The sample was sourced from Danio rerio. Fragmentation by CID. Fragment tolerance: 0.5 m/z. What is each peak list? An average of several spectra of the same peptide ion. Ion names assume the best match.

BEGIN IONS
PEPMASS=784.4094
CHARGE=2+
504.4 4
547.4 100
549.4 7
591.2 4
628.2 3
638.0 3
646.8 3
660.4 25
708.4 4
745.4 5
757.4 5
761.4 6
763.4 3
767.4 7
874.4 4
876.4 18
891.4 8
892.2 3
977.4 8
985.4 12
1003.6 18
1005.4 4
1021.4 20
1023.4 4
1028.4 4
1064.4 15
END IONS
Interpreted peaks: 547.4 [y4] | 660.4 [y5] | 876.4 [y7] | 977.4 [y8] | 1064.4 [y9] | 504.4 [b5] | 591.2 [b6] | 1021.4 [b10] | 761.4 [b8-H2O] | 1003.6 [b10-H2O]
Sequence: YIGGLSTSEIPQFR
Conf.: 0.90
Runners-up: -
Modified residues: none | Formula: C71H110N18O22 | Matched intensity: 73% | Bond coverage: 5 of 13